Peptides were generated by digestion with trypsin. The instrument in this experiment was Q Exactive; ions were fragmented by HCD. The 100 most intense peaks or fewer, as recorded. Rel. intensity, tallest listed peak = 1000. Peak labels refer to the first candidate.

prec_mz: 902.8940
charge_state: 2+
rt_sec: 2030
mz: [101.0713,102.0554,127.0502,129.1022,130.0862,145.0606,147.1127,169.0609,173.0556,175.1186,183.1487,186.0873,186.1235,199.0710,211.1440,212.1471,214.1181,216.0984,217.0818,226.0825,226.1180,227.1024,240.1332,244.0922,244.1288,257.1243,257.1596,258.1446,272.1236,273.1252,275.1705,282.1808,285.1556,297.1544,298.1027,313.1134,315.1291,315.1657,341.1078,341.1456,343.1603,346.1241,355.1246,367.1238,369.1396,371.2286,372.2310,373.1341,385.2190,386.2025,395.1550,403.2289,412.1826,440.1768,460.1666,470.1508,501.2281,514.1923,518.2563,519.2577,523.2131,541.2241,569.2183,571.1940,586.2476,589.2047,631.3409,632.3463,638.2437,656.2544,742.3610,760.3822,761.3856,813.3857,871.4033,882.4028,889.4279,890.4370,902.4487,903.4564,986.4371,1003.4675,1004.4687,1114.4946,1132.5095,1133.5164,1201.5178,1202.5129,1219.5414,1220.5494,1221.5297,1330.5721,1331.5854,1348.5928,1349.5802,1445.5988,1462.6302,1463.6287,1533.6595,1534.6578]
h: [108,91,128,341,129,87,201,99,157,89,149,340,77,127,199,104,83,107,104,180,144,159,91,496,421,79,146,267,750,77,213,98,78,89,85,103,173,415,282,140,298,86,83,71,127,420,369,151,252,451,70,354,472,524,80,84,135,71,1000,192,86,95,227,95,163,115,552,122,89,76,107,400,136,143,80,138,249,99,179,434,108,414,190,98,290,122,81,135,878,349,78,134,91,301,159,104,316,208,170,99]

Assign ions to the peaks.
imm. Q 101.0713
imm. E 102.0554
y1-H2O 129.1022
y1-NH3 130.0862
a2 145.0606
y1 147.1127
b2 173.0556
int. AN 186.0873
int. ES-H2O 199.0710
int. NE-CO 216.0984
int. ES 217.0818
int. NE-H2O 226.0825
int. NE 244.0922
a3 244.1288
int. QQ 257.1243
y2-H2O 257.1596
y2-NH3 258.1446
b3 272.1236
b3 isotope 273.1252
y2 275.1705
int. VAN 285.1556
int. ANE 315.1291
a4 315.1657
b4 343.1603
int. ESE 346.1241
int. ENE-H2O 355.1246
int. ENE 373.1341
y3-H2O 385.2190
y3-NH3 386.2025
y3 403.2289
b5-NH3 440.1768
int. NESE 460.1666
y4-NH3 501.2281
y4 518.2563
y4 isotope 519.2577
b6-NH3 569.2183
b6 586.2476
y5 631.3409
y5 isotope 632.3463
b7-NH3 656.2544
y6 760.3822
y6 isotope 761.3856
y7 889.4279
y7 isotope 890.4370
y8-NH3 986.4371
y8 1003.4675
y8 isotope 1004.4687
y9-H2O 1114.4946
y9 1132.5095
y9 isotope 1133.5164
y10-NH3 1202.5129
y10 1219.5414
y10 isotope 1220.5494
y11-H2O 1330.5721
y11-H2O isotope 1331.5854
y11 1348.5928
y12-NH3 1445.5988
y12 1462.6302
y12 isotope 1463.6287
y13 1533.6595
y13 isotope 1534.6578

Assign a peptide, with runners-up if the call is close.
N[+0.9840]GVANESENEEIDQQK
Assignment confidence: 0.95
Alternatives: nothing close

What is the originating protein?
LD36501p (CC4, Q9VX35), residues 15 to 30; number of other genes with the same peptide: 1.

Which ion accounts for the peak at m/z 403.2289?
m/z 403.2289 is identified as y3, representing the last 3 residues (QQK), charge 1+.

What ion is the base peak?
m/z 518.2563, ion y4, the last 4 residues (DQQK), charge 1+.

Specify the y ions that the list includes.
y1, y2, y3, y4, y5, y6, y7, y8, y9, y10, y11, y12 and y13.